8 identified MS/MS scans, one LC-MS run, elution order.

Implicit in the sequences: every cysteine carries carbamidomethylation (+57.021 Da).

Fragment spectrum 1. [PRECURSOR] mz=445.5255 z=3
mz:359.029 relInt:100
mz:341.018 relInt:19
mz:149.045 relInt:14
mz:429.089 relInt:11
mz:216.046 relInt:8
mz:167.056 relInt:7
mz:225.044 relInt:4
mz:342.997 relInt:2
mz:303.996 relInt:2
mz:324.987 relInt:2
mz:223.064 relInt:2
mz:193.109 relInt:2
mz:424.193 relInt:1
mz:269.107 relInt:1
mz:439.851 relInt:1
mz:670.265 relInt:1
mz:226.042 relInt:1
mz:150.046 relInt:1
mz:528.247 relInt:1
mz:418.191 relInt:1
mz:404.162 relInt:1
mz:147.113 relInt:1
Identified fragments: y1 (147.11) | y4 (528.25) | b2 (269.11) | b6 (670.27) | b7^2+ (404.16) | precursor-CH4SO^3+ (424.19) | precursor-NH3^3+ (439.85)
Best match: HMETGNHYAM(ox)K, probability 90%

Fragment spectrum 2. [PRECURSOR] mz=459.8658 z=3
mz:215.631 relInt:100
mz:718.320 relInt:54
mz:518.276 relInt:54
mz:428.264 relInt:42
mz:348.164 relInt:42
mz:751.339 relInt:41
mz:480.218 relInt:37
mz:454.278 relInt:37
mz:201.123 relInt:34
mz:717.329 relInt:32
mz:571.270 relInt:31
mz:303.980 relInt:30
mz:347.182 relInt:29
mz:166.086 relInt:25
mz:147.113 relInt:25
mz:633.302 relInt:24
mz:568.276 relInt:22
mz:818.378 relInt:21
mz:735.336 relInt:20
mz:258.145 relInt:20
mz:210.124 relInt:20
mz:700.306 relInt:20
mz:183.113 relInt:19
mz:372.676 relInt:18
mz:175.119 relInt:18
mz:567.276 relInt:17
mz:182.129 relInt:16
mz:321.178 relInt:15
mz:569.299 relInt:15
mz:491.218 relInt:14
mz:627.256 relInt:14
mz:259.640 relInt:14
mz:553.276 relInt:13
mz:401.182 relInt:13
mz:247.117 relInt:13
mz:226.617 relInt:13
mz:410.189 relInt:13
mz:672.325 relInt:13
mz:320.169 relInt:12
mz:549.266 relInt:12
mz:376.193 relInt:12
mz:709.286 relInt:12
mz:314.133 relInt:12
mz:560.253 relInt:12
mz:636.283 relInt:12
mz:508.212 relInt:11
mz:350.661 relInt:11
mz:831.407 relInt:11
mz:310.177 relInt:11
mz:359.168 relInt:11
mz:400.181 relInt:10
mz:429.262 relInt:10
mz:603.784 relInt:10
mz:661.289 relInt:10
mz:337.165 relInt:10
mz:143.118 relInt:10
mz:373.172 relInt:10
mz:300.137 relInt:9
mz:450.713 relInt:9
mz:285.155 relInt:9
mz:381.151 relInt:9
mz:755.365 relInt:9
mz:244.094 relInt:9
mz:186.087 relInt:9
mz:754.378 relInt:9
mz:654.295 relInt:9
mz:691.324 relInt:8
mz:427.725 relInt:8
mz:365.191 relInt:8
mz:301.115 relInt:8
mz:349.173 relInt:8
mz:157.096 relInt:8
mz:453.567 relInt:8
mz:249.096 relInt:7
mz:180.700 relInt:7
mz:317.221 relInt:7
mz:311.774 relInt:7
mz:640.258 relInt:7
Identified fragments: y1 (175.12) | y3 (376.19) | y4 (491.22) | y5 (654.30) | y6 (751.34) | b3 (381.15) | b4 (480.22) | b5 (627.26) | b5^2+ (314.13) | y3-NH3 (359.17) | y5-H2O (636.28) | b2-NH3 (249.10)
Best match: HQDVM(ox)PYDSNR, probability 90%

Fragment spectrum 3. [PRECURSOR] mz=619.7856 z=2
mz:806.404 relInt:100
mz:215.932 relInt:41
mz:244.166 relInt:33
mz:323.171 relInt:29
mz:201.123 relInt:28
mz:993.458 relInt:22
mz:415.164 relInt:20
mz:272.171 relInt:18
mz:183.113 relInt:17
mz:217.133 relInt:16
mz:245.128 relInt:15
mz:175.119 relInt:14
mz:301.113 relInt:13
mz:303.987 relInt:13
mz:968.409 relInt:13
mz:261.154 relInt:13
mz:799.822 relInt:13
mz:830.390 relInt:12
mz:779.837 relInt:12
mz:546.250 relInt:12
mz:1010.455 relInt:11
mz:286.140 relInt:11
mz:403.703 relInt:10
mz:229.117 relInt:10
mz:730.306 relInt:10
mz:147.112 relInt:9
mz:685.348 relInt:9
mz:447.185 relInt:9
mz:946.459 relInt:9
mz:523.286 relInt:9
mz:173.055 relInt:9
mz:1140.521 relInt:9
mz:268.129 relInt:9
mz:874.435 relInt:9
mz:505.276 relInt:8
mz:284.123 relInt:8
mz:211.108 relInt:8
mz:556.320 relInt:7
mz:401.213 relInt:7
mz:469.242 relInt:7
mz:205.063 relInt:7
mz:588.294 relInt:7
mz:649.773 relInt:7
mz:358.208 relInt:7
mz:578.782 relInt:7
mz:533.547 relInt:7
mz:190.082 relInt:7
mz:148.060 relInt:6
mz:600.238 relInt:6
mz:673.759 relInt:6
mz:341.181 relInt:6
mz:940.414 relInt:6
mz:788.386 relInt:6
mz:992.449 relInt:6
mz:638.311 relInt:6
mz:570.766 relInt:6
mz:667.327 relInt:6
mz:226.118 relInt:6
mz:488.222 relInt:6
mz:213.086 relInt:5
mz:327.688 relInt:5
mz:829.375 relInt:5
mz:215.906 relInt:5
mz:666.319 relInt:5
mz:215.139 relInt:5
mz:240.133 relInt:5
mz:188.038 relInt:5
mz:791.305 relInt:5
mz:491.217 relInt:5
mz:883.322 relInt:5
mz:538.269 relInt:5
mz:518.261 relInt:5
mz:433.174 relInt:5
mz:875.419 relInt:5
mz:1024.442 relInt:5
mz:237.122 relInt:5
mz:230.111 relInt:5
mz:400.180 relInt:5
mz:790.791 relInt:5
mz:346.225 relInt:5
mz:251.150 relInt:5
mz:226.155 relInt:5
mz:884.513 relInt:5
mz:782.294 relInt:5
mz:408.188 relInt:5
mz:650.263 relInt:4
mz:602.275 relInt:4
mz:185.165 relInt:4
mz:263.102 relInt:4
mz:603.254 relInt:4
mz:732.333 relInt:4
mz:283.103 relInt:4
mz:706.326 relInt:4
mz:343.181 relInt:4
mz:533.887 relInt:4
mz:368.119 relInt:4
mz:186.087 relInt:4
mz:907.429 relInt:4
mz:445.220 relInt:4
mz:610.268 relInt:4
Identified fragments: y1 (147.11) | y2 (261.15) | y4 (523.29) | y5 (638.31) | y7 (806.40) | y7^2+ (403.70) | y9 (1010.46) | b2 (229.12) | b3 (286.14) | b4 (433.17) | y4-H2O (505.28) | y7-H2O (788.39) | y9-CH4SO (946.46) | y9-H2O (992.45) | b2-H2O (211.11) | b3-H2O (268.13) | b4-H2O (415.16) | a2 (201.12) | int PAD (284.12) | int PADY (447.19) | int PADYV (546.25)
Best match: EVGM(ox)PADYVNK, probability 90%

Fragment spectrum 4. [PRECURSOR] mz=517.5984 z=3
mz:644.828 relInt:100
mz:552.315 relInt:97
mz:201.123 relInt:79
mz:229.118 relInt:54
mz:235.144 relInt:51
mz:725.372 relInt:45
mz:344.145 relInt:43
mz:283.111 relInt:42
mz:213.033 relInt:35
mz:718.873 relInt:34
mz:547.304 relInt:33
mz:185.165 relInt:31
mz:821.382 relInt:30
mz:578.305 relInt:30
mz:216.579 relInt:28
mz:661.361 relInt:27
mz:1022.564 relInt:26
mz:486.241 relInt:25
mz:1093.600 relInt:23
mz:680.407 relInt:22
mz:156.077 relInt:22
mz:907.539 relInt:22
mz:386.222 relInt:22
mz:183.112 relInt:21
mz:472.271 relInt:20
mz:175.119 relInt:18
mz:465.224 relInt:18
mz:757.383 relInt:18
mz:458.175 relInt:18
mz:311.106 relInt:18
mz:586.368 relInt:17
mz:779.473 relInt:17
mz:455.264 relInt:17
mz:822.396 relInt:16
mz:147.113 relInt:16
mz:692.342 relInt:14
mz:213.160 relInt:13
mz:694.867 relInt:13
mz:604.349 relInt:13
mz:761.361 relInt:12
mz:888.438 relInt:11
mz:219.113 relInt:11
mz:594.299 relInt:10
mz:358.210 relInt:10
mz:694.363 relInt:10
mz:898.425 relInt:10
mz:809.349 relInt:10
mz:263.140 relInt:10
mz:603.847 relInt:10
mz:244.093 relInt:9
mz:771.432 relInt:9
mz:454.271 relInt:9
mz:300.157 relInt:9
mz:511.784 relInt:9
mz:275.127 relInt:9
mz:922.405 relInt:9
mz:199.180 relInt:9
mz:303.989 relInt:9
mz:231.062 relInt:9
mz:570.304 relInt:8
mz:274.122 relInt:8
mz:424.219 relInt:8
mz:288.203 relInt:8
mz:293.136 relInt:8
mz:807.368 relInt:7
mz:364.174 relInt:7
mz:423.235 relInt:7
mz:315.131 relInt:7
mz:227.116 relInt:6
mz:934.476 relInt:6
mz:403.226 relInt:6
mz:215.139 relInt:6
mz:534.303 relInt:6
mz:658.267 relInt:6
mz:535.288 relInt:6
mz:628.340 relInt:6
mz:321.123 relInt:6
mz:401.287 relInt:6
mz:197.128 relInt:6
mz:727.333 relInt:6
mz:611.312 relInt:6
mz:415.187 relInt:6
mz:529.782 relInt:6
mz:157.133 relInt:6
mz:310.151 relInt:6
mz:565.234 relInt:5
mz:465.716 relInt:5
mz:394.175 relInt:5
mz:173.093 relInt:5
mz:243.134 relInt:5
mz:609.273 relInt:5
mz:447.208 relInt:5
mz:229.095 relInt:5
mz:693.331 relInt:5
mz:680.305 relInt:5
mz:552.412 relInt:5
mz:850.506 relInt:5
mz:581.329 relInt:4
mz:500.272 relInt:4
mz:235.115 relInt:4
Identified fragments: y1 (175.12) | y3 (403.23) | y8^2+ (472.27) | y9^2+ (529.78) | y10^2+ (594.30) | y11^2+ (644.83) | y12^2+ (694.36) | b2 (263.14) | b7^2+ (447.21) | a2 (235.14) | y12^2+ M+1 (694.87)
Best match: YVTEDERAALVER, probability 90%
Probably co-isolated: IDDIADGAVKPPPNK (3+), giving y1 (147.11) | b2 (229.12) | b3 (344.15) | y3 (358.21) | y4 (455.26) | y5 (552.32) | y6 (680.41) | y7 (779.47) | y9 (907.54) | y10 (1022.56) | y11 (1093.60)

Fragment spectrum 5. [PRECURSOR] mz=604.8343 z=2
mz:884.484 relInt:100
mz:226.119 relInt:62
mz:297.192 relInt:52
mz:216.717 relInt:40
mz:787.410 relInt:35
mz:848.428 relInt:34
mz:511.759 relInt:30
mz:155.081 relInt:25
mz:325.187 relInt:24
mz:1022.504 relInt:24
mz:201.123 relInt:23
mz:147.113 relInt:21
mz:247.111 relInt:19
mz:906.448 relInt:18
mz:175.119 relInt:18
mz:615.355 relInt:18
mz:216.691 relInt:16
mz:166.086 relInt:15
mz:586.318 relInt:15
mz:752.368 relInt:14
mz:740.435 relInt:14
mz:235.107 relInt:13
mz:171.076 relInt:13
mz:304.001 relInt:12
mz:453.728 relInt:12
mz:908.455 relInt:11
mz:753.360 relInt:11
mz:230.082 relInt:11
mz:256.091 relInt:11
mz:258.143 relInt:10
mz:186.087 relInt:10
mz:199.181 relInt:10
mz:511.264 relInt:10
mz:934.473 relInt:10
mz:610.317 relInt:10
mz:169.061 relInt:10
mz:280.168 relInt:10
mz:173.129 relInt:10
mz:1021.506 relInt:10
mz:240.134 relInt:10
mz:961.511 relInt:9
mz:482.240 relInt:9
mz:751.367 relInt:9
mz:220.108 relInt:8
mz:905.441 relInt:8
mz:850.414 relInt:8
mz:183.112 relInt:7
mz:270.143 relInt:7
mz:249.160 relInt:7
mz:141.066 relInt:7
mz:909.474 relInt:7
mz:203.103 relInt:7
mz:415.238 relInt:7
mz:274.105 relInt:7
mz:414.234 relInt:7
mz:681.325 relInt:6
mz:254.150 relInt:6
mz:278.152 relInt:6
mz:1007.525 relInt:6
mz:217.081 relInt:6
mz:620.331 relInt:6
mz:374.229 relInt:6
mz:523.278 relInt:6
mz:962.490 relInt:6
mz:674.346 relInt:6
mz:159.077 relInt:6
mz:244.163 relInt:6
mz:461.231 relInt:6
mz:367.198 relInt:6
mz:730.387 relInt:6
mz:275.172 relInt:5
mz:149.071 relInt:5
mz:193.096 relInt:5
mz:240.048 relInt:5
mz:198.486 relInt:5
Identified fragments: y1 (147.11) | y2 (275.17) | y4 (461.23) | y6 (674.35) | y8 (884.48) | b2 (155.08) | b3 (226.12) | b4 (325.19) | y2-NH3 (258.14) | a4 (297.19) | int PLNVAD (610.32)
Best match: GPAVPLNVADQK, probability 99%

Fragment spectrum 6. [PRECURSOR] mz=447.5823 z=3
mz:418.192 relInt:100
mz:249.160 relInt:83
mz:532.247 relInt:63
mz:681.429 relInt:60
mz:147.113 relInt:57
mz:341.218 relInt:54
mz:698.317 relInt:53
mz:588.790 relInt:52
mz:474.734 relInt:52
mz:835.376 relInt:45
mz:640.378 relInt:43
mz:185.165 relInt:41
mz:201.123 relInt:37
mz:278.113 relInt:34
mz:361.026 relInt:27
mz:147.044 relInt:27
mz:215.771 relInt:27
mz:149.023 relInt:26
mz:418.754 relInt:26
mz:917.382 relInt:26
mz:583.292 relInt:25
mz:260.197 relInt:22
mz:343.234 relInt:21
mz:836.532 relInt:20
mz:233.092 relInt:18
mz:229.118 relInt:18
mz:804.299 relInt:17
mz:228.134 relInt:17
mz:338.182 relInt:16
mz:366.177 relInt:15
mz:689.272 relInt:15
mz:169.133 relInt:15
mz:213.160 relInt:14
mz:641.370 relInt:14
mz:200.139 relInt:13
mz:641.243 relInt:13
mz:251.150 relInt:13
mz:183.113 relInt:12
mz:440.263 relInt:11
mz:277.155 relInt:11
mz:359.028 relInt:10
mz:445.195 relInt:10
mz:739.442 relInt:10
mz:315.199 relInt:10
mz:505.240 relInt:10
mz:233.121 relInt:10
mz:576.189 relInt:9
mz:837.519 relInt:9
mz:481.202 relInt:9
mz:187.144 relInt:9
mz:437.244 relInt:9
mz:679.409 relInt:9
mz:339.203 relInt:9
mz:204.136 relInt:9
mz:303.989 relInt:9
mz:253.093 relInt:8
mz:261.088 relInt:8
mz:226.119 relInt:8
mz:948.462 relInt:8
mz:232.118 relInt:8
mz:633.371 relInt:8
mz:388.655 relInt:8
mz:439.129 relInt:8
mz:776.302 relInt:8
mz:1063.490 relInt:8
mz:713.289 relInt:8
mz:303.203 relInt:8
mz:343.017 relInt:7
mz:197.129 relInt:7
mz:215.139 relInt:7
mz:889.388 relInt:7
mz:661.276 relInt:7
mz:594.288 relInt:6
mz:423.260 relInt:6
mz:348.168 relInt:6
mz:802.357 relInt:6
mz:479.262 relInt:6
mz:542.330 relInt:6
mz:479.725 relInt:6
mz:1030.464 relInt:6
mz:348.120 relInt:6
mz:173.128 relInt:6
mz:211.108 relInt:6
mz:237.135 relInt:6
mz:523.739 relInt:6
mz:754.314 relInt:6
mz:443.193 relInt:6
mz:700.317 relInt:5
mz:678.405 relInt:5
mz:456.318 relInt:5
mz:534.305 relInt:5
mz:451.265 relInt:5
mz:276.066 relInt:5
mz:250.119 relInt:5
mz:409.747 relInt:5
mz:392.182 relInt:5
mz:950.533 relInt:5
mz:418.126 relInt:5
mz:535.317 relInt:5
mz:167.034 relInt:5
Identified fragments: y1 (147.11) | y2 (204.14) | y3 (303.20) | y4 (440.26) | y6 (640.38) | y7 (739.44) | y8^2+ (418.75) | y9 (950.53) | b2 (278.11) | b4 (505.24) | y8-H2O^2+ (409.75) | b2-NH3 (261.09) | a2 (250.12)
Best match: YNINPVSLHVGK, probability 90%
Probably co-isolated: YLDLHDCYLK (3+), giving y2 (260.20) | b2 (277.16) | b3 (392.18) | y3 (423.26) | y4 (583.29) | y5 (698.32) | y6 (835.38) | b7 (917.38) | y7 (948.46) | y8 (1063.49)

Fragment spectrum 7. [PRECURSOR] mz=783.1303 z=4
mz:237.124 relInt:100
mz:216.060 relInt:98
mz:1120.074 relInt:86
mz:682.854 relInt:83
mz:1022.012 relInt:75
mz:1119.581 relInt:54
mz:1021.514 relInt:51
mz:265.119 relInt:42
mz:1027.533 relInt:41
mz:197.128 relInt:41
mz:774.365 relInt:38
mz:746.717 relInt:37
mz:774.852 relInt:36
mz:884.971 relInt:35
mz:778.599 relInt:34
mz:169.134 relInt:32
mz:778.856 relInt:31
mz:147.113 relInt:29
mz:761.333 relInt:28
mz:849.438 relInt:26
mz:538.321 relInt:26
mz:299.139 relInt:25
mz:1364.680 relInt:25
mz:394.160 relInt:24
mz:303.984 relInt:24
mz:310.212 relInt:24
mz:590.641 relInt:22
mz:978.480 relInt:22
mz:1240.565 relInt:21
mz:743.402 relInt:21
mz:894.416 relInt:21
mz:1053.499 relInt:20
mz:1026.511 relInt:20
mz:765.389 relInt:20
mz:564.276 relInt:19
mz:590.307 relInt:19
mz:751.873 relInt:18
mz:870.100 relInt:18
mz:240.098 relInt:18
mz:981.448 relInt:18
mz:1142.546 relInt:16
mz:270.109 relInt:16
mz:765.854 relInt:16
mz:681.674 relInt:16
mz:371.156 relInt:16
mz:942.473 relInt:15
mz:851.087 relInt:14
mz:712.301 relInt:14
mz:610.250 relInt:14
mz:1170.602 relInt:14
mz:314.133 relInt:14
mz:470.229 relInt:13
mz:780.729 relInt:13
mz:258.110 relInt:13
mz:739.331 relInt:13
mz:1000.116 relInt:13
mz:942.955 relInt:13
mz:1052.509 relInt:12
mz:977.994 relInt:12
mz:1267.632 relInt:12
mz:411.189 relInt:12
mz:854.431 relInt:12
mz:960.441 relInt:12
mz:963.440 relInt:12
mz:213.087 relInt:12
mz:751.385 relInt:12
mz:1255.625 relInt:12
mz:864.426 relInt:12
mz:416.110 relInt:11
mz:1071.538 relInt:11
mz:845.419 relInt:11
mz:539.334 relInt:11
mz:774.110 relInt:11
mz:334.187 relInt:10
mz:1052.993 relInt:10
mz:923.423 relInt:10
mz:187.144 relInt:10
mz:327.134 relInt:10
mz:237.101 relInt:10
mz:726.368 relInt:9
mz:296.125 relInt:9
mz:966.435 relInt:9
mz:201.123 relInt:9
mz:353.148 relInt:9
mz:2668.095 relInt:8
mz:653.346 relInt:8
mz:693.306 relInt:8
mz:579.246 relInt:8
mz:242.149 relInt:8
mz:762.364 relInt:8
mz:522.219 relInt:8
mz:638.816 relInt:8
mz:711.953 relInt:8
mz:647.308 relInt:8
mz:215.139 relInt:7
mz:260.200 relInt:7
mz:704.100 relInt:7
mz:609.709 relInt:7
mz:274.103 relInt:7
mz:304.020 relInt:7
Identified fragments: y4 (564.28) | y8 (1071.54) | y9 (1170.60) | y10 (1267.63) | y11 (1364.68) | y11^2+ (682.85) | y12^2+ (751.39) | y14^2+ (849.44) | y15^2+ (884.97) | y15^3+ (590.31) | y16^2+ (942.47) | y17^2+ (977.99) | y18^2+ (1021.51) | y20^2+ (1119.58) | y20^3+ (746.72) | y23^3+ (851.09) | y24^3+ (870.10) | b2 (265.12) | b3 (394.16) | b4 (522.22) | b5 (579.25) | y8-H2O (1053.50) | b18-NH3^2+ (923.42) | b22-NH3^2+ (1142.55) | a2 (237.12) | precursor-NH3^4+ (778.86) | int ADA (258.11) | int GPD (270.11) | int SAD (274.10) | int PDT-H2O (296.13) | int PVL (310.21) | int PDT (314.13) | int PVH (334.19) | int GPDT (371.16) | int PDTP (411.19) | int PVSAD (470.23) | y15^3+ M+1 (590.64) | y18^2+ M+1 (1022.01) | y20^2+ M+1 (1120.07)
Best match: TYEQGPDTPVSADAPVHPPVLEQHPYER, probability 99%

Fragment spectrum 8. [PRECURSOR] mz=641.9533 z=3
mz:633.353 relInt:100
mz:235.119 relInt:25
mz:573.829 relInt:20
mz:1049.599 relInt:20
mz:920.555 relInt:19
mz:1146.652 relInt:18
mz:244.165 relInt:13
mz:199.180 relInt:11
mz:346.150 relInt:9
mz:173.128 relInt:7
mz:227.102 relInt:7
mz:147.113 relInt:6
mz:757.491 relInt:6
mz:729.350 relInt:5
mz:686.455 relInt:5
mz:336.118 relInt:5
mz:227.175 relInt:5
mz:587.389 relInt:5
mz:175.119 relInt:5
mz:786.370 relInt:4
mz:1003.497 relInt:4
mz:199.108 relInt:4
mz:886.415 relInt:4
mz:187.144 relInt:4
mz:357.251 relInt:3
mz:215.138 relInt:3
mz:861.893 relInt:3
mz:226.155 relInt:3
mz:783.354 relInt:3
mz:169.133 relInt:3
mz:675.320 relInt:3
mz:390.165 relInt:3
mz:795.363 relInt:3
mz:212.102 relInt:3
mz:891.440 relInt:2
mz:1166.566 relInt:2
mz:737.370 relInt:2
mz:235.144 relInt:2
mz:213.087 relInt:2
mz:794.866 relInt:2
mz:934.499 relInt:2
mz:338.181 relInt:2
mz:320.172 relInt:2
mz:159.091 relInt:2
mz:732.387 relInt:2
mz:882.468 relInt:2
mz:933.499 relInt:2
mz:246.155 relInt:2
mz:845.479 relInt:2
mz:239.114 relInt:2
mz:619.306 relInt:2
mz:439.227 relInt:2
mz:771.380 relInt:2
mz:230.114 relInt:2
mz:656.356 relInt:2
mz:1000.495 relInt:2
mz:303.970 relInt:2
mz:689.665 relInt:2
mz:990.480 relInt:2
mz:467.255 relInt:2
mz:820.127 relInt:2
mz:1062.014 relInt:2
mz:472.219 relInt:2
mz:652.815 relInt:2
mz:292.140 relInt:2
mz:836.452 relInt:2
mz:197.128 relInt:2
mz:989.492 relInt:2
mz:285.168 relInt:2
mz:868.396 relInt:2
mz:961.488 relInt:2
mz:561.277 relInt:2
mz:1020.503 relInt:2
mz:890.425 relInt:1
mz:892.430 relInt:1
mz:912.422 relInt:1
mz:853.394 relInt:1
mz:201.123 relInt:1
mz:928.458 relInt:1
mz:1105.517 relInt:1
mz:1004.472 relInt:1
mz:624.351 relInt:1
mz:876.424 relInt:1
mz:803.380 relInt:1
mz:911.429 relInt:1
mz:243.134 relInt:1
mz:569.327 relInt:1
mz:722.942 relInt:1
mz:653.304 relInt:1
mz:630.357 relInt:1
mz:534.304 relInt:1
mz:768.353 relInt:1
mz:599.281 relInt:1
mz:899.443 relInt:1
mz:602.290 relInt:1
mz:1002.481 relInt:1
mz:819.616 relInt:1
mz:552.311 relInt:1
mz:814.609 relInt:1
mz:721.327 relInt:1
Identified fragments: y1 (175.12) | y2 (246.16) | y4 (561.28) | y5 (675.32) | y6 (803.38) | y8 (1003.50) | y9 (1166.57) | y12^2+ (729.35) | y13^2+ (794.87) | b3 (336.12) | y7-NH3 (899.44) | imm W (159.09) | y13^2+ M+1 (795.36)
Best match: DGYMPGHYSLQNWEAR, probability 90%
Probably co-isolated: HPEYAVSVLLR (2+), giving b2 (235.12) | y5 (587.39) | y6 (686.46) | y7 (757.49) | y8 (920.56) | y9 (1049.60) | y10 (1146.65)

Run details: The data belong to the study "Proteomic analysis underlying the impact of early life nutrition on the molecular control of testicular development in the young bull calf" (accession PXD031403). Sample species: Bos taurus. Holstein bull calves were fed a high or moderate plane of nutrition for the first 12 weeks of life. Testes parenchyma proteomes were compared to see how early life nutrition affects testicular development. The sample: material: testes parenchyma. Digestion: trypsin. Note that the data were acquired on Q Exactive with HCD fragmentation.